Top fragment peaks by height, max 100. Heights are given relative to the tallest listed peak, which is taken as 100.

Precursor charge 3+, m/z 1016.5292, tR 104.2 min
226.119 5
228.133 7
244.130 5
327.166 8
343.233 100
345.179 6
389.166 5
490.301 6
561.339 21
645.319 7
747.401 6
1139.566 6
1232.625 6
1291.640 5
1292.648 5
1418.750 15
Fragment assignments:
- y3, 343.233
- y5, 561.339
- int. TDK-H2O, 327.166
- b6, 645.319
- y4, 490.301
- int. TDK, 345.179
- y11 M+1, 1292.648
- b4, 389.166
- y11, 1291.640
- int. DK, 244.130
ID: TATDKQEDIVVTLWRPFWANDAFPVK
Posterior probability: 0.55

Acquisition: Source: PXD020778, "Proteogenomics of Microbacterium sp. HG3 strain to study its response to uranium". Taxon: Microbacterium sp. Sample conditions: strain: HG3. Digestion of the proteins employed trypsin. The instrument used was Q Exactive HF.